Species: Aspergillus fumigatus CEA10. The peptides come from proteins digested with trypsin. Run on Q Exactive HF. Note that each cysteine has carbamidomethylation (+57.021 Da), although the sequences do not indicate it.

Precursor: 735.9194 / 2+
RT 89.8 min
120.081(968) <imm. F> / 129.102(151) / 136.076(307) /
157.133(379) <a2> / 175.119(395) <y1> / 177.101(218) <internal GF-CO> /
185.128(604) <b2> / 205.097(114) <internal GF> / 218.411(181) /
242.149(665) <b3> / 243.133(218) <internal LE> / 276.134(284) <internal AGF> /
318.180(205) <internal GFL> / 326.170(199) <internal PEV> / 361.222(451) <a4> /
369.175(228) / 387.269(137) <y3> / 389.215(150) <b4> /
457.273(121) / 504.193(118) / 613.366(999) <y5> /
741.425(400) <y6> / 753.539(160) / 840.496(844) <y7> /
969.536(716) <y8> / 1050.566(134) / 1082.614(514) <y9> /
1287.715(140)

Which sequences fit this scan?
LAGFLEVQPEVLR
Match confidence: secure, 99%
Lower-ranked matches: nothing close

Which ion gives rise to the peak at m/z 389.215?
Ion b4 is the peak at m/z 389.215: the first 4 residues (LAGF), charge 1+.

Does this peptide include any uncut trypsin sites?
None were missed.

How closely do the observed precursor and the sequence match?
Calculated m/z: 735.9194; error: 0.0 ppm.